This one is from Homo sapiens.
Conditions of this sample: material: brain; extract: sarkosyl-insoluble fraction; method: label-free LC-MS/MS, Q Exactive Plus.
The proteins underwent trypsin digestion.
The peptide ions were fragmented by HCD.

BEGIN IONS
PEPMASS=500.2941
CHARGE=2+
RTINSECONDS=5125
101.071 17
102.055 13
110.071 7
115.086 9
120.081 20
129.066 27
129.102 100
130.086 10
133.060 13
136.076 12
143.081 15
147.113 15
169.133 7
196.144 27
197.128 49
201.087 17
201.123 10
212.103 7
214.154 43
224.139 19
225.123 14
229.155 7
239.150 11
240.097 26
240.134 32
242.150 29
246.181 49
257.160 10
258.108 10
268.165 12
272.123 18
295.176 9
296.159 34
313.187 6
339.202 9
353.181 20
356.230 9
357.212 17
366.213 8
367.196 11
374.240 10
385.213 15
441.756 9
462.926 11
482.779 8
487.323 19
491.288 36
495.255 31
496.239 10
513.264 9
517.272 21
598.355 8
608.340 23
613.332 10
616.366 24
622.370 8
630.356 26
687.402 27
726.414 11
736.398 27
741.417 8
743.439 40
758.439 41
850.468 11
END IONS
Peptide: QLAAELQKV
Confidence: confident, 99%
Formula: C44H78N12O14
Precursor mass error: -2.4 ppm
Protein: Protein piccolo (PCLO, Q9Y6V0)
Protein positions: 4623-4631
Organism: Homo sapiens
Residues whose order the peaks leave open: Q1-L2
Marked peaks:
| m/z | ion |
|---|---|
| 101.07 | a(1) |
| 102.06 | imm(E) |
| 115.09 | int AA-CO |
| 143.08 | int AA |
| 201.09 | int AE |
| 214.15 | a(2) |
| 224.14 | b(2)-H2O |
| 225.12 | b(2)-NH3 |
| 229.16 | y(2)-NH3 |
| 242.15 | b(2) |
| 246.18 | y(2) |
| 257.16 | int QK |
| 272.12 | int AAE |
| 295.18 | b(3)-H2O |
| 296.16 | b(3)-NH3 |
| 313.19 | b(3) |
| 356.23 | y(3)-H2O |
| 357.21 | y(3)-NH3 |
| 366.21 | b(4)-H2O |
| 367.20 | b(4)-NH3 |
| 374.24 | y(3) |
| 441.76 | b(8)++ |
| 487.32 | y(4) |
| 491.29 | parent-H2O++ |
| 495.26 | b(5)-H2O |
| 496.24 | b(5)-NH3 |
| 513.26 | b(5) |
| 598.36 | y(5)-H2O |
| 608.34 | b(6)-H2O |
| 616.37 | y(5) |
| 687.40 | y(6) |
| 736.40 | b(7)-H2O |
| 741.42 | y(7)-NH3 |
| 758.44 | y(7) |